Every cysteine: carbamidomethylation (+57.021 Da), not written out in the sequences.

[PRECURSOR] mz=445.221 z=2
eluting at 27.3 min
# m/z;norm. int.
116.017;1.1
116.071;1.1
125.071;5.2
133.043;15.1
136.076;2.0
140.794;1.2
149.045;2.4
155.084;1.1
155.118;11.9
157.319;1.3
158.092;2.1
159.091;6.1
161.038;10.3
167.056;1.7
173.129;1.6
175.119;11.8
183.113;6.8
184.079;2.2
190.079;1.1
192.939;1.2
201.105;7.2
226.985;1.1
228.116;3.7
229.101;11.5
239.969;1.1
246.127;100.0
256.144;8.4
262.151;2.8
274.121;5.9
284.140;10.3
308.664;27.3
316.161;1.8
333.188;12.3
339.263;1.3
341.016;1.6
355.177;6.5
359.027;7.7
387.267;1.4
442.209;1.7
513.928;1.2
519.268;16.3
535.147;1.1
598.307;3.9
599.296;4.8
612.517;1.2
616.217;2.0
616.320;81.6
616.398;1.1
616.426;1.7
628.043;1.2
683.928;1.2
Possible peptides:
  CLPWASR, 99%
PTMs: only the fixed ones
Elemental formula: C39H60N12O10S
Calculated mass: 888.4276 Da
Backbone bonds with an ion: 5 of 6
Taxon: Salmo salar
Stretches of unproven order: C1-L2
Peak labels: 175.119 y1; 262.151 y2; 333.188 y3; 519.268 y4; 616.320 y5; 308.664 y5++; 274.121 b2; 158.092 y1-NH3; 316.161 y3-NH3; 598.307 y5-H2O; 599.296 y5-NH3; 133.043 a1; 246.127 a2; 256.144 PW-CO internal; 284.140 PW internal; 355.177 PWA internal; 442.209 PWAS internal; 159.091 imm W

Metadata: Derived from Salmo salar. Sample details: material: blood serum. Enzyme used for proteolysis: trypsin. The instrument in this experiment was Q Exactive; ions were fragmented by HCD.